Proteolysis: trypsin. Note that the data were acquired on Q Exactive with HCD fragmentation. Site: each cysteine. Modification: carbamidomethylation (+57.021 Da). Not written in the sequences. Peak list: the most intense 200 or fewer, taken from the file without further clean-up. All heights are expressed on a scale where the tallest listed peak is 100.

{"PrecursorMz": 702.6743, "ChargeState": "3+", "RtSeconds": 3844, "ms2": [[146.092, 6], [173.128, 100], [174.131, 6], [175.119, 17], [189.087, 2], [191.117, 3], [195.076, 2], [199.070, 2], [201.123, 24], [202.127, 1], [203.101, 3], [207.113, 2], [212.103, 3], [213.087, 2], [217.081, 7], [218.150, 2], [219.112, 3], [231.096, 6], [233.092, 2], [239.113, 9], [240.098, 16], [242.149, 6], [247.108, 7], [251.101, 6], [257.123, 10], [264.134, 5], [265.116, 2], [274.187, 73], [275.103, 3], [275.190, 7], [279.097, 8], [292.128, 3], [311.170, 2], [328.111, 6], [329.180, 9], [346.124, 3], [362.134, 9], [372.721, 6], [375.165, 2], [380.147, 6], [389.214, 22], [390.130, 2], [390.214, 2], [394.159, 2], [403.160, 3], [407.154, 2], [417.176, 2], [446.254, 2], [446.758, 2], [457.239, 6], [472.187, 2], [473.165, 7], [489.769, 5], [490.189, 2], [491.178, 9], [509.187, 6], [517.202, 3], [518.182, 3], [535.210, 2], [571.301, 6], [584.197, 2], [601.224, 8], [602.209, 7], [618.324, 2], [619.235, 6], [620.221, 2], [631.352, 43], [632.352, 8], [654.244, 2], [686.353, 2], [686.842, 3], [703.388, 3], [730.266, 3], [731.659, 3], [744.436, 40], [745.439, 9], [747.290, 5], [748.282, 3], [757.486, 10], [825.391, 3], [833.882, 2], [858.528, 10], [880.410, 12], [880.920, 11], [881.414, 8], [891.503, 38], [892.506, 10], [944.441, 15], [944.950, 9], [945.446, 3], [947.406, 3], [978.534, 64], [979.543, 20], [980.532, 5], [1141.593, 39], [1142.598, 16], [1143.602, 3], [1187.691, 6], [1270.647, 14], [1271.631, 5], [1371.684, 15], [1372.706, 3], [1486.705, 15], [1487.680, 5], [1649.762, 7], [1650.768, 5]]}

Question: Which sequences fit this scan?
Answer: SLQQYDTEYSFLK(+114.04)DVR - 0.99

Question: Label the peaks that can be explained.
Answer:
175.119,y(1) +R
274.187,y(2) +V
389.214,y(3) +D
631.352,y(4) +K(+114.04)
744.436,y(5) +L
372.721,y(5)++
891.503,y(6) +F
446.254,y(6)++
978.534,y(7) +S
489.769,y(7)++
1141.593,y(8) +Y
571.301,y(8)++
1270.647,y(9) +E
1371.684,y(10) +T
686.353,y(10)++
1486.705,y(11) +D
1649.762,y(12) +Y
825.391,y(12)++
201.123,b(2) +SL
329.180,b(3) +Q
457.239,b(4) +Q
880.410,y(13)-H2O++
944.441,y(14)-H2O++
311.170,b(3)-H2O
947.406,b(8)-H2O
173.128,a(2)
189.087,int DT-CO
199.070,int DT-H2O
203.101,int TE-CO
213.087,int TE-H2O
217.081,int DT
231.096,int TE
233.092,int YS-H2O
242.149,int LQ
251.101,int YS
257.123,int QQ
264.134,int QY-CO
279.097,int YD
292.128,int QY
328.111,int DTE-H2O
346.124,int DTE
362.134,int YDT-H2O
380.147,int YDT
394.159,int TEY
407.154,int QYD
509.187,int YDTE
535.210,int QQYD
618.324,int FLK(+114.04)D
174.131,a(2) iso1
202.127,b(2) iso1
275.190,y(2) iso1
390.214,y(3) iso1
446.758,y(6)++ iso1
632.352,y(4) iso1
745.439,y(5) iso1
892.506,y(6) iso1
944.950,y(14)-H2O++ iso1
945.446,y(14)-H2O++ iso2
979.543,y(7) iso1
1142.598,y(8) iso1
1143.602,y(8) iso2
1650.768,y(12) iso1

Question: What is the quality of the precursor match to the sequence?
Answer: The m/z calculates to 702.6761, so the error is -2.6 ppm.

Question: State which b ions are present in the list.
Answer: b2, b3 and b4.